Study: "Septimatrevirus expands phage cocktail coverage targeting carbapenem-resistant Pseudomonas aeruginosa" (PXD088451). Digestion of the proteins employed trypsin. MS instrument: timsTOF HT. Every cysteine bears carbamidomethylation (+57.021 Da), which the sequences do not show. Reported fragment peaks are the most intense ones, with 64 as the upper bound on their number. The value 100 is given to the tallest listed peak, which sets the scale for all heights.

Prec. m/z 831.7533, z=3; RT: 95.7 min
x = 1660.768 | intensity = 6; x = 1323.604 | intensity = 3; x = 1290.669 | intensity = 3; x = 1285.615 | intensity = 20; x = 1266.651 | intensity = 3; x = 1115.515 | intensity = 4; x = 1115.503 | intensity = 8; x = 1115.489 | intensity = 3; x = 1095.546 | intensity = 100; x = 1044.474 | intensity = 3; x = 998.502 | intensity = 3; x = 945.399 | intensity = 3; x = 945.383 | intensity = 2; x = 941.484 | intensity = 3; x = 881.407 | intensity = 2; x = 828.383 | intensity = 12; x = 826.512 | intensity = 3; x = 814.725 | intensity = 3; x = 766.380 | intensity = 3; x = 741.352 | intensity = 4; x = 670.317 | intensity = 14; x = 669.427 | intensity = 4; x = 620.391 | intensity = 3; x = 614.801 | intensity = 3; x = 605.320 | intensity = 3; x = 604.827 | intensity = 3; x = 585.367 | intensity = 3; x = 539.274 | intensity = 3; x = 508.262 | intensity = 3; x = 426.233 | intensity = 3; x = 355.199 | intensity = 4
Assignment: LQYDYDFVALGLPGLSASASYSR - 90%
Mods: none
Chemical formula: C114H169N27O36
Cleavages seen: 10 of 22
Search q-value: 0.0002
Measured neutral mass: 2492.238 Da
Order taken from the database: L1-F7, L10-G11, S18-R23
Ions assigned: 355.20 int(PGLS) | 426.23 int(PGLSA) | 539.27 y11-H2O++ | 604.83 y12++ | 670.32 y6 | 741.35 y7 | 828.38 y8 | 941.48 y9 | 945.40 b7 | 998.50 y10 | 1044.47 b8 | 1095.55 y11 | 1115.50 b9 | 1285.62 b11